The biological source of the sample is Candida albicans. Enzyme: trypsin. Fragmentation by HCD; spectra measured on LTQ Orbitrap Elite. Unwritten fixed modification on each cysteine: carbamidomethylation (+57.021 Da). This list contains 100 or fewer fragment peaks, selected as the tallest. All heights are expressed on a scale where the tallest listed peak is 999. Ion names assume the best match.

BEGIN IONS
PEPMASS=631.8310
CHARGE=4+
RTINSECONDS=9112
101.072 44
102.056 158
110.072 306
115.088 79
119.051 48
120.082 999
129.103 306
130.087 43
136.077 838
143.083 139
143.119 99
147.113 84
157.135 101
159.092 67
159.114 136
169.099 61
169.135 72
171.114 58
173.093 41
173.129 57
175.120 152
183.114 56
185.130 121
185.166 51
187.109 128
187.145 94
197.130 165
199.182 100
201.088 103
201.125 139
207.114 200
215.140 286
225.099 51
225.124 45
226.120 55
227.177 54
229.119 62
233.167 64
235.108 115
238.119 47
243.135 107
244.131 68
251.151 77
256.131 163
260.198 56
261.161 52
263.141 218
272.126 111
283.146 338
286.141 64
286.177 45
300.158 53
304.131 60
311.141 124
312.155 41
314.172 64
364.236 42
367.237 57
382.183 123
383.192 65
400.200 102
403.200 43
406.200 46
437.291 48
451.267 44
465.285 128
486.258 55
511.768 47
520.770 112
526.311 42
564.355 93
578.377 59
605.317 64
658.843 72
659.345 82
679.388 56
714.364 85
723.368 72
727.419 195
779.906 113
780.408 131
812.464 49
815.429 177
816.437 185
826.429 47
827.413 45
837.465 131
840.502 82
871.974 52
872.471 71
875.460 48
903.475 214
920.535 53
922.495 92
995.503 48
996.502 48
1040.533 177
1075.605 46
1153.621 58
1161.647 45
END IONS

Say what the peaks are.
175.120 y1 +R; 451.267 y3 +IY; 564.355 y4 +I; 679.388 y5 +D; 816.437 y6 +H; 903.475 y7 +S; 1040.533 y8 +H; 520.770 y8 2+; 1153.621 y9 +L; 658.843 y10 2+ +Y; 723.368 y11 2+ +E; 779.906 y12 2+ +L; 815.429 y13 2+ +A; 871.974 y14 2+ +L; 922.495 y15 2+ +T; 311.141 b2 +FY; 382.183 b3 +A; 511.768 y8-H2O 2+; 714.364 y11-H2O 2+; 283.146 a2; 115.088 internal AA-CO; 143.083 internal AA; 157.135 internal LA-CO; 173.093 internal AE-CO; 173.129 internal VT-CO; 183.114 internal VT-H2O; 185.130 internal LA; 187.145 internal TL-CO; 197.130 internal TL-H2O; 199.182 internal II-CO; 201.088 internal AE; 201.125 internal VT; 207.114 internal YA-CO; 215.140 internal TL; 225.099 internal HS; 225.124 internal LE-H2O; 227.177 internal II; 229.119 internal EV; 235.108 internal YA; 243.135 internal LE; 251.151 internal LH; 272.126 internal AAE; 286.177 internal TLA; 300.158 internal AEV; 314.172 internal ALE; 406.200 internal LEY; 102.056 imm(E); 110.072 imm(H); 120.082 imm(F); 136.077 imm(Y); 659.345 y10 2+ isotope; 780.408 y12 2+ isotope; 872.471 y14 2+ isotope

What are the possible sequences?
FYAAEVTLALEYLHSHDIIYR
Match confidence: 99%

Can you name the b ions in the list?
b2 and b3.

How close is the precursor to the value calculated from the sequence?
The theoretical m/z is 631.8272, which gives an error of +6.0 ppm.